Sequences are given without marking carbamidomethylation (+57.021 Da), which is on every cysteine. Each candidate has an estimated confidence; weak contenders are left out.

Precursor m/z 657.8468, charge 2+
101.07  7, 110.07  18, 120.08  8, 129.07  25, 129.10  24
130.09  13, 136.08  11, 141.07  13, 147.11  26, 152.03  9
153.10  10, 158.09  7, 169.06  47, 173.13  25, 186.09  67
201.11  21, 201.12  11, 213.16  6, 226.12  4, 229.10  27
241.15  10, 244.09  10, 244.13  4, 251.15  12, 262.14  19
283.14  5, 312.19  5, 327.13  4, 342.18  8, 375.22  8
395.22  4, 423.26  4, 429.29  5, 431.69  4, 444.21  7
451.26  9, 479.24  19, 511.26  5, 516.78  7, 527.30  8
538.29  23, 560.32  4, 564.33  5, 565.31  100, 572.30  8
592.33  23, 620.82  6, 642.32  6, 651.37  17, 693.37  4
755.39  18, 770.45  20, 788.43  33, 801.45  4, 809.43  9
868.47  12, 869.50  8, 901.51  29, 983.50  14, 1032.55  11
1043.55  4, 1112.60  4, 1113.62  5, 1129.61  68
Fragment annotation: 147.11 y1+ +K, 262.14 y2+ +D, 375.22 y3+ +L, 538.29 y4+ +Y, 651.37 y5+ +I, 788.43 y6+ +H, 901.51 y7+ +I, 451.26 y7++, 1032.55 y8+ +M, 516.78 y8++, 1129.61 y9+ +P, 565.31 y9++, 186.09 b2+ +GQ, 283.14 b3+ +P, 129.10 y1-H2O+, 130.09 y1-NH3+, 244.13 y2-H2O+, 620.82 y10-NH3++, 169.06 b2-NH3+, 158.09 a2+, 201.11 int. PM-CO, 226.12 int. QP, 229.10 int. PM, 251.15 int. IH, 342.18 int. PMI, 479.24 int. PMIH, 527.30 int. IHIY, 592.33 int. PMIHI, 755.39 int. PMIHIY, 101.07 immonium Q, 110.07 immonium H, 136.08 immonium Y
First choice: GQPMIHIYLDK (high, 99%)
Modifications: none
Precursor mass error: -0.9 ppm
Backbone bonds with an ion: 9 of 10
Source protein: RNA-binding protein EWS (EWSR1, Q01844)
Order not shown by the fragments: G1-Q2

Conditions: Biological source: Homo sapiens. The sample: run type: fraction series; strain: Hep3B; material: cells; health: hepatocellular carcinoma; method: Q Exactive, data-dependent LC-MS/MS; fraction: fraction 8. Acquired with HCD fragmentation.